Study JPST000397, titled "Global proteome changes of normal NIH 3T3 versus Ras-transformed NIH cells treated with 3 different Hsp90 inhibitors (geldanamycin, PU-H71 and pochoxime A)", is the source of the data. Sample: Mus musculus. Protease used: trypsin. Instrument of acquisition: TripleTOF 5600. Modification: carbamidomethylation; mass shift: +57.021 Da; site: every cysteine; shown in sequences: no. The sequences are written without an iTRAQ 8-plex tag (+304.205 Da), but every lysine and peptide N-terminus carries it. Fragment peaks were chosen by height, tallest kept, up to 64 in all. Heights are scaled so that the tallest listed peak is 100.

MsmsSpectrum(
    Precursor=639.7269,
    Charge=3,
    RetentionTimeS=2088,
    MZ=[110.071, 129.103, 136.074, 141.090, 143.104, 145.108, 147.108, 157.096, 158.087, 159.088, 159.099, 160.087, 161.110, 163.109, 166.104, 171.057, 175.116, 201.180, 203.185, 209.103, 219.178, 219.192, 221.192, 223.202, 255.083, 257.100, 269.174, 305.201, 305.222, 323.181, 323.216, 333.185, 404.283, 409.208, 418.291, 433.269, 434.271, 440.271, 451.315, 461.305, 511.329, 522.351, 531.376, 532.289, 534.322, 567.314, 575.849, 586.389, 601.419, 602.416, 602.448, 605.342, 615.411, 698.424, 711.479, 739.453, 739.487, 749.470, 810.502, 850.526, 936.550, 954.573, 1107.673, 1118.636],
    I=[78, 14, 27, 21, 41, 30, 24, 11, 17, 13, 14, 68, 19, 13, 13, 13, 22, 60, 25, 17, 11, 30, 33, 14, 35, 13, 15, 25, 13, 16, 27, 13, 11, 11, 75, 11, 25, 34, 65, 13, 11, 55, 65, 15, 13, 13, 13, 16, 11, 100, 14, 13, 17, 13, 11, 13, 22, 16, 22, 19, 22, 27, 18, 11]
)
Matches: {"LIAHAGSLTNLAK": "secure, 99%"}
Modifications: only the fixed ones
Calculated mass: 1916.1669 Da
Error: -4.2 ppm
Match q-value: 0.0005
Peak annotations:
ion	m/z
Imm-H	110.07
internal AH	209.10
b1	418.29
b6^2+	434.27
y1	451.32
y2	522.35
b2	531.38
b8^2+	534.32
b9-H2O^2+	575.85
b3	602.42
b11^2+	698.42
a4	711.48
b4	739.49
y4	749.47
b5	810.50
y5	850.53
b7-H2O	936.55
b7	954.57
y8	1107.67